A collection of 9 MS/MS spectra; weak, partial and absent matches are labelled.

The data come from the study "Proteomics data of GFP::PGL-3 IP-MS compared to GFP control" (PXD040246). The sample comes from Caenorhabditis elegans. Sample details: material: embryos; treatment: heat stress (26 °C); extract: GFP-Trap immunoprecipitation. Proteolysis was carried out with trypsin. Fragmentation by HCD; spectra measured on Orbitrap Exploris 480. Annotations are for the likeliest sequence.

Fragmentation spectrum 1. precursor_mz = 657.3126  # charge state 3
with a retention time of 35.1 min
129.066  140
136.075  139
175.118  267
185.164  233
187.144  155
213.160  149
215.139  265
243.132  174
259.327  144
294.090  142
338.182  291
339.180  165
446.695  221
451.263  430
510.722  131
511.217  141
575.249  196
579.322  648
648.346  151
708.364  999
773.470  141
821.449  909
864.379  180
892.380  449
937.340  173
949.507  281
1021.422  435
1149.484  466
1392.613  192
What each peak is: 175.118 (y1+ +R), 338.182 (y2+ +Y), 451.263 (y3+ +I), 579.322 (y4+ +Q), 708.364 (y5+ +E), 821.449 (y6+ +L), 949.507 (y7+ +Q), 213.160 (b2+ +VL), 892.380 (b7+), 446.695 (b7++), 1021.422 (b8+ +E), 511.217 (b8++), 1149.484 (b9+ +Q), 575.249 (b9++), 185.164 (a2+), 864.379 (a7+), 215.139 (internal LE-CO), 243.132 (internal LE), 136.075 (imm Y)
Best candidate: VLREC[+47.9847]NEEQLEQIYR (prob. 0.80)

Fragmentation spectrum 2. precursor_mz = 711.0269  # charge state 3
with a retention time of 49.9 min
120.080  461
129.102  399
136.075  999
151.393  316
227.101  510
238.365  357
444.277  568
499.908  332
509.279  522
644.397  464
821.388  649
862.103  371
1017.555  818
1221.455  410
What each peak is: 444.277 (y4+), 644.397 (y6+ +LS), 1017.555 (y9+ +PEF), 509.279 (y9++), 821.388 (b7+), 129.102 (y1-H2O+), 227.101 (internal EP), 120.080 (imm F), 136.075 (imm Y)
Best candidate: KIQSGC[+57.0215]FYEPEFLSPLSK selected as M+1 (prob. 0.60)

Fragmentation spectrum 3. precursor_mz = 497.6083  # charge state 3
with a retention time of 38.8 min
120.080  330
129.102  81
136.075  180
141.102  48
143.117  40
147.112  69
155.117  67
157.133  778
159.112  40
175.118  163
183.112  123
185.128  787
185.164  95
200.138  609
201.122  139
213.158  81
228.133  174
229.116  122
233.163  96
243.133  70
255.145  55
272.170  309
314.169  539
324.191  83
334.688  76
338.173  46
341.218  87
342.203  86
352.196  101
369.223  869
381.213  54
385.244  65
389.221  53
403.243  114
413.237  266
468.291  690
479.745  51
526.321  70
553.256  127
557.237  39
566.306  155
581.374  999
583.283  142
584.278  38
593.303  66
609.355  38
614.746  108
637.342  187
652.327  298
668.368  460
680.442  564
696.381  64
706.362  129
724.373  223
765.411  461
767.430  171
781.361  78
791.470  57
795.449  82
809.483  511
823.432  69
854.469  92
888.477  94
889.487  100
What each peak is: 175.118 (y1+ +R), 272.170 (y2+ +P), 668.368 (y6+), 334.688 (y6++), 767.430 (y7+ +V), 854.469 (y8+ +S), 403.243 (b3+ +RVF), 566.306 (b4+ +Y), 637.342 (b5+ +A), 724.373 (b6+ +S), 255.145 (y2-NH3+), 120.080 (b2-NH3++), 706.362 (b6-H2O+), 696.381 (a6+), 136.075 (imm Y)
Best candidate: RVFYASVLT[-18.0106]AEPR (prob. 0.55) or RVFYASVLTAE[-18.0106]PR (prob. 0.35)

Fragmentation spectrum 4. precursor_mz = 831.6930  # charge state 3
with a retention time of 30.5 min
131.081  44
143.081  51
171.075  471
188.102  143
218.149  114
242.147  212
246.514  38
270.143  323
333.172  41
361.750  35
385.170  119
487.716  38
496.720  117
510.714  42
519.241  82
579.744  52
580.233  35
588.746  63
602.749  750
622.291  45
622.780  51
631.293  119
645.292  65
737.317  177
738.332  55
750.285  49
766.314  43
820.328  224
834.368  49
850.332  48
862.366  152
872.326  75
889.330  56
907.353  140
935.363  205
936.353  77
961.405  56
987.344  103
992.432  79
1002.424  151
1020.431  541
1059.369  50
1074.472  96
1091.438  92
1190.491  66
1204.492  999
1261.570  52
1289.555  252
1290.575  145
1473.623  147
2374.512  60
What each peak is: 218.149 (y2+ +AK), 333.172 (y3+ +D), 519.241 (y5+ +AD), 820.328 (y8+ +GED), 935.363 (y9+ +D), 1091.438 (y11+ +GV), 1204.492 (y12+ +P[+15.9949]), 602.749 (y12++), 1473.623 (y15+ +P[+15.9949]GV), 737.317 (y15++), 850.332 (b9+), 907.353 (b10+ +G), 1020.431 (b11+ +I), 510.714 (b11++), 1190.491 (b13+ +P[+15.9949]G), 1289.555 (b14+ +V), 645.292 (b14++), 1074.472 (y22-NH3++), 889.330 (b10-H2O+), 1002.424 (b11-H2O+), 131.081 (a2+), 992.432 (a11+), 1261.570 (a14+), 143.081 (internal P[+15.9949]G-CO), 171.075 (internal P[+15.9949]G), 270.143 (internal P[+15.9949]GV), 385.170 (internal P[+15.9949]GVD)
Best candidate: GTP[+15.9949]GHDGPDGIP[+15.9949]GVP[+15.9949]GVDGEDADDAK (prob. 0.30)

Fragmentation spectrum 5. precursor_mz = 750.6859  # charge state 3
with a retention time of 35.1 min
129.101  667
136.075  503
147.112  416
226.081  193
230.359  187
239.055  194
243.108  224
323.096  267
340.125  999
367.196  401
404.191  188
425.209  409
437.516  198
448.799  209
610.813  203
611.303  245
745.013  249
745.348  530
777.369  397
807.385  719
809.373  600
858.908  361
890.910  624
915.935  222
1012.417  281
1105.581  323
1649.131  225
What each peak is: 147.112 (y1+ +K), 367.196 (y3+ +GY), 807.385 (y7+), 404.191 (y7++), 1105.581 (y10+ +GIK), 610.813 (y11++ +N[+0.9840]), 809.373 (y14++ +SM[+15.9949]Y), 890.910 (y15++ +Y), 243.108 (b2+ +QN), 129.101 (y1-H2O+), 777.369 (y14-CH4SO++), 858.908 (y15-CH4SO++), 226.081 (b2-NH3+), 340.125 (b3-NH3+), 1012.417 (b8-H2O+), 745.013 (prec-NH3+++), 136.075 (imm Y), 745.348 (prec-NH3+++ M+1)
Best candidate: QNNLYSM[+15.9949]YN[+0.9840]GIKPEVDGYK (prob. 0.90)
Precursor mass error: +2.1 ppm

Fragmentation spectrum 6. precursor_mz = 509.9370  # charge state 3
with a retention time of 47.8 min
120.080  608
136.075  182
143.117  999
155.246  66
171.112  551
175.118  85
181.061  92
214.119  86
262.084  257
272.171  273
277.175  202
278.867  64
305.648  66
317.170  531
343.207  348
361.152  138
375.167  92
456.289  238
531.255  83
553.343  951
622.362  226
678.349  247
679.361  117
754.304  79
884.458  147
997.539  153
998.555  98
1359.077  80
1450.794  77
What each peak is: 175.118 (y1+ +R), 272.171 (y2+ +P), 343.207 (y3+ +A), 456.289 (y4+ +I), 553.343 (y5+ +P), 277.175 (y5++), 884.458 (y8+ +SFN[-17.0265]), 997.539 (y9+ +I), 171.112 (b2+ +AV), 531.255 (b5+ +VNM[+15.9949]), 317.170 (y6-NH3++), 143.117 (a2+), 214.119 (internal VN), 262.084 (internal NM[+15.9949]), 361.152 (internal VNM[+15.9949]), 375.167 (internal NM[+15.9949]I), 120.080 (imm F)
Best candidate: AVVNM[+15.9949]ISFN[-17.0265]PIAPR (prob. 0.70)

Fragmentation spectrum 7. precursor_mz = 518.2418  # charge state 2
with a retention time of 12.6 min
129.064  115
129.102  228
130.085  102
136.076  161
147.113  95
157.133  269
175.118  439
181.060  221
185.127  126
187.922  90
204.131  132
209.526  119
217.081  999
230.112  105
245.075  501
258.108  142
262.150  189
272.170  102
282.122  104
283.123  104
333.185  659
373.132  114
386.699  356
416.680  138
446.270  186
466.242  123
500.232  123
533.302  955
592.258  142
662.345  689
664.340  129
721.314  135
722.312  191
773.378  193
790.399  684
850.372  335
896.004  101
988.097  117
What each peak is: 175.118 (y1+ +R), 262.150 (y2+ +S), 333.185 (y3+ +A), 446.270 (y4+ +I), 533.302 (y5+ +S), 662.345 (y6+ +E), 790.399 (y7+ +Q), 245.075 (b2+ +DE), 373.132 (b3+ +Q), 773.378 (y7-NH3+), 386.699 (y7-H2O++), 217.081 (a2+), 157.133 (internal IA-CO), 185.127 (internal IA), 230.112 (internal EQ-CO), 258.108 (internal EQ)
Best candidate: DEQESIASR selected as M+1 (prob. 0.99)

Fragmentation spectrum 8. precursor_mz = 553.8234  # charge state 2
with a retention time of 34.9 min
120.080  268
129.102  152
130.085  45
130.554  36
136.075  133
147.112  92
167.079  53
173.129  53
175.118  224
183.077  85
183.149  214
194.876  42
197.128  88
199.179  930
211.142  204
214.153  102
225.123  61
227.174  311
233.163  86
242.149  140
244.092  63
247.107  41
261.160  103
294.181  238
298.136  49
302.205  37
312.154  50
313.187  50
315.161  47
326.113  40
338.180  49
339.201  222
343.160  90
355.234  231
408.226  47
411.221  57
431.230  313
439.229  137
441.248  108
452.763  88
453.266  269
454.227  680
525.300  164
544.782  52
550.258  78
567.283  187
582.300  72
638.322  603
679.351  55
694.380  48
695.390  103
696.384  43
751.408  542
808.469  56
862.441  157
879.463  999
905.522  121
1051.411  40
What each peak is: 175.118 (y1+ +R), 338.180 (y2+ +Y), 439.229 (y3+ +T), 567.283 (y4+ +Q), 638.322 (y5+ +A), 751.408 (y6+ +L), 879.463 (y7+ +Q), 227.174 (b2+ +LI), 355.234 (b3+ +Q), 550.258 (y4-NH3+), 862.441 (y7-NH3+), 431.230 (y7-H2O++), 199.179 (a2+), 214.153 (internal IQ-CO), 242.149 (internal IQ), 313.187 (internal QLA), 136.075 (imm Y)
Best candidate: LIQLAQTYR selected as M+1 (prob. 0.99)

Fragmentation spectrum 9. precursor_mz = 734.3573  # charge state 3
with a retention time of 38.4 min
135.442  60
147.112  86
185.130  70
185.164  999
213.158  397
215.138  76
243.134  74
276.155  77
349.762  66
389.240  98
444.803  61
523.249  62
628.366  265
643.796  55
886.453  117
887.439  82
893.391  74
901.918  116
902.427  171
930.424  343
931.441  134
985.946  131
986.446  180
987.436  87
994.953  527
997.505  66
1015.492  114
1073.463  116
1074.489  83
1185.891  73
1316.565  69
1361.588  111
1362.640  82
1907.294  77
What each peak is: 147.112 (y1+ +K), 276.155 (y2+ +E), 389.240 (y3+ +L), 628.366 (y6+ +PAA), 886.453 (y8+ +EE), 1015.492 (y9+ +E), 901.918 (y16++), 930.424 (y17++ +G), 994.953 (y18++ +E), 213.158 (b2+ +VI), 985.946 (y18-H2O++), 986.446 (y18-NH3++), 185.164 (a2+), 215.138 (internal IE-CO), 243.134 (internal IE), 902.427 (y16++ M+1)
Best candidate: VIEGPTDQPNIEEEPAALEK and a sodium ion in place of a proton (+21.982 Da), position not fixed by the fragments (prob. 0.40)